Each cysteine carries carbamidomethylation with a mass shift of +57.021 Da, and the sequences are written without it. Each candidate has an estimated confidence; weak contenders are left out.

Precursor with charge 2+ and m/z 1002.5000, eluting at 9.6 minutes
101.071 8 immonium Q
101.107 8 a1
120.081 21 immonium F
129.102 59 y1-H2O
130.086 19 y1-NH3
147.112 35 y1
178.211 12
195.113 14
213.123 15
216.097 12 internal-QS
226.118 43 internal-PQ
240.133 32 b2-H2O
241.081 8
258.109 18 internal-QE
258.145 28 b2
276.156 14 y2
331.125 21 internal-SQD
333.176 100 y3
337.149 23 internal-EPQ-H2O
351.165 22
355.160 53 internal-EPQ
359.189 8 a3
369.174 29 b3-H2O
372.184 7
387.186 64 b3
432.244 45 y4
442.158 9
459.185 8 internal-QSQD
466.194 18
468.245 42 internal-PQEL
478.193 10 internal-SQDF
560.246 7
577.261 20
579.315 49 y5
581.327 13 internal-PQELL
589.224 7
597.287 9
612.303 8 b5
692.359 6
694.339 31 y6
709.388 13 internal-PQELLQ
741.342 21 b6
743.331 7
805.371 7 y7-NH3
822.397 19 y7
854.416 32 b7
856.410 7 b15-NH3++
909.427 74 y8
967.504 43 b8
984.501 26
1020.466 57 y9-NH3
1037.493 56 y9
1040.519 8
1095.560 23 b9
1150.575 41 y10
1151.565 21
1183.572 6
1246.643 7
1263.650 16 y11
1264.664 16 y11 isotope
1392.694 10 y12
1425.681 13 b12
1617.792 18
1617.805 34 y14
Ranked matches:
1. KEEPQELLQSQDFVGEK [very strong]
Modifications: none
Precursor error: +0.3 ppm
Bonds covered: 14 of 16
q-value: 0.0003
Neutral mass: 2002.985 Da
Order not shown by the fragments: K1-E2, P4-Q5

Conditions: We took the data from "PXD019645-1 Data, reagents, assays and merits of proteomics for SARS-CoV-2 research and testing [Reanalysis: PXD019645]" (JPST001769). Protein cleavage by trypsin. The mass spectrometer was Orbitrap Fusion Lumos.